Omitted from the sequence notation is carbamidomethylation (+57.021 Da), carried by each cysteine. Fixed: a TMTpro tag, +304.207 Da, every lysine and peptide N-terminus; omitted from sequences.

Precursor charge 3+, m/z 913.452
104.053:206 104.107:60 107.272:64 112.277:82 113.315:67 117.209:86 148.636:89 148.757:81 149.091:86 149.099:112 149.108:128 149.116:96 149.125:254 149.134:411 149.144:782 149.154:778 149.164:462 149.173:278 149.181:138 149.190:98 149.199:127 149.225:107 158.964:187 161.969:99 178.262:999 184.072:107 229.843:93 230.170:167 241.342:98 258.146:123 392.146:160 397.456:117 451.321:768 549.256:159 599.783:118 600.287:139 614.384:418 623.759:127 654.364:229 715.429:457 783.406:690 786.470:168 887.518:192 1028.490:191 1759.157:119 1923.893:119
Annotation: 104.053 -> imm. M, 392.146 -> internal FDE, 451.321 -> y1, 614.384 -> y2, 654.364 -> b3, 715.429 -> y3, 783.406 -> b4, 786.470 -> y4, 887.518 -> y5, 1028.490 -> b6
Best match: AFMEMNSTMFDELTATYK
Confidence: 0.90
Other candidates: none
Share of listed intensity explained: 33%
Bonds covered: 8 of 17
Protein: Serine/threonine-protein phosphatase 2A 56 kDa regulatory subunit epsilon isoform (Ppp2r5e, Q61151)
Observed mass: 2737.334 Da
Residues the ladder does not order: A1-M3, M5-N6, S7-L13

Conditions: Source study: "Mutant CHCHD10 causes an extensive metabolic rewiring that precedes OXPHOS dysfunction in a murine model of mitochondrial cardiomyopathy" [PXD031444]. Origin (species): Mus musculus. The enzyme used for digestion was trypsin. The instrument in this experiment was Orbitrap Fusion Lumos; ions were fragmented by HCD.